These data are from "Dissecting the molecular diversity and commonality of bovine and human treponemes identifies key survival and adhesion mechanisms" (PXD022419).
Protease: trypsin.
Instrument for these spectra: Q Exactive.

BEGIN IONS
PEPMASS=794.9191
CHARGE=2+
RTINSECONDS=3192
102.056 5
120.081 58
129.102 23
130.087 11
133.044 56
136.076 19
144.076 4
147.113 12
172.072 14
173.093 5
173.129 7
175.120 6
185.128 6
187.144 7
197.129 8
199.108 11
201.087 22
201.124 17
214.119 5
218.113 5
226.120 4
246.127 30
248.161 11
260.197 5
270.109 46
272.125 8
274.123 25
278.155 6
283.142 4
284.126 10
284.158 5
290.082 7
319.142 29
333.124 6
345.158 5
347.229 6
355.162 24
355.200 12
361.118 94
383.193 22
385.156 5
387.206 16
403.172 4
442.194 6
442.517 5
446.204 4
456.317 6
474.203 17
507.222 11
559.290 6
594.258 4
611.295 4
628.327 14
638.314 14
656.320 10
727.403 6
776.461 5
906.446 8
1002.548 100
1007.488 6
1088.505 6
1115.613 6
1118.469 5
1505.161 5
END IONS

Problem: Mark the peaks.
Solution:
| m/z | ion |
|---|---|
| 147.113 | y1 |
| 248.161 | y2 |
| 347.229 | y3 |
| 1002.548 | y10 |
| 201.087 | b2 |
| 361.118 | b3 |
| 474.203 | b4 |
| 129.102 | y1-H2O |
| 130.087 | y1-NH3 |
| 173.093 | a2 |
| 333.124 | a3 |
| 446.204 | a4 |
| 284.126 | int(PEG) |
| 355.162 | int(PEGA) |
| 387.206 | int(C[+57.0215]LL) |
| 442.194 | int(PEGAS) |
| 102.056 | immonium E |
| 133.044 | immonium C(cam) |

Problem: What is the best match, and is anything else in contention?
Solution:
- AEC[+57.0215]LLPEGASTLVTK (prob. 99%)

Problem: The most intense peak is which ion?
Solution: Ion y10 is the peak at m/z 1002.548: the last 10 residues (PEGASTLVTK), charge 1+.

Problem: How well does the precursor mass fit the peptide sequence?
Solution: With a calculated m/z of 794.9162, the error comes to +3.7 ppm.

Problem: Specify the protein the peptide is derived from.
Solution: Nucleotidyl transferase domain-containing protein (HMPREF9195_01966, A0AA87TEI5, Treponema medium), residues 246 to 260.